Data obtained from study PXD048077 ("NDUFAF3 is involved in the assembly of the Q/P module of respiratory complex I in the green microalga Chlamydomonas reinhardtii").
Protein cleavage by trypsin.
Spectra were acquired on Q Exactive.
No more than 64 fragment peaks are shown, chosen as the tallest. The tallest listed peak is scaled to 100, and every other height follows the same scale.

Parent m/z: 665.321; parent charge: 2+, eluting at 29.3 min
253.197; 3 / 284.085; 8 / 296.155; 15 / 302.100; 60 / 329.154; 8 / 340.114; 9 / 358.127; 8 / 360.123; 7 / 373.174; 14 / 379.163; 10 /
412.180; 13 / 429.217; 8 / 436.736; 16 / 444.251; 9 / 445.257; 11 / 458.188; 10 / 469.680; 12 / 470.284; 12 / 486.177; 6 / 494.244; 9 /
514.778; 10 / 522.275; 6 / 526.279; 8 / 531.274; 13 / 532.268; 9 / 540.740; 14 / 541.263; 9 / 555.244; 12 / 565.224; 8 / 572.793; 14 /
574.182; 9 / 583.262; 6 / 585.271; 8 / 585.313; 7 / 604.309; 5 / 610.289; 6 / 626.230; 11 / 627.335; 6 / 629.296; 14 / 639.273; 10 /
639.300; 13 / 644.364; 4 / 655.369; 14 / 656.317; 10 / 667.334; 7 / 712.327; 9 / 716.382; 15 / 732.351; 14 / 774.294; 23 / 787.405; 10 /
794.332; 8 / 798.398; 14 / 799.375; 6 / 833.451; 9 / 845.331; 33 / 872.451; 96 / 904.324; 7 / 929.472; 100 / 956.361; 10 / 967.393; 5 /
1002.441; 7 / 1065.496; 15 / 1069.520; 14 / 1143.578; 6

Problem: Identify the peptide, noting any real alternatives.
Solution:
1. DADVGPMISPEAK [0.99]

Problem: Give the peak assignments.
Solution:
* 444.251 = y4
* 531.274 = y5 +S
* 644.364 = y6 +I
* 872.451 = y8 +PM
* 436.736 = y8++
* 929.472 = y9 +G
* 514.778 = y10++ +V
* 1143.578 = y11 +D
* 302.100 = b3 +DAD
* 458.188 = b5 +VG
* 555.244 = b6 +P
* 799.375 = b8 +MI
* 627.335 = y6-NH3
* 284.085 = b3-H2O
* 656.317 = prec-H2O++
* 429.217 = int. PMIS

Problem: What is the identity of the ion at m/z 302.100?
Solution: The annotation at m/z 302.100 is b3, which stands for the first 3 residues (DAD), charge 1+.

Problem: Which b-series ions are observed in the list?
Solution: b3, b5, b6 and b8.

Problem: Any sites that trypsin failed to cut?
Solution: It has none.

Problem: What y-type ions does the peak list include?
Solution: y4, y5, y6, y8, y9, y10 and y11.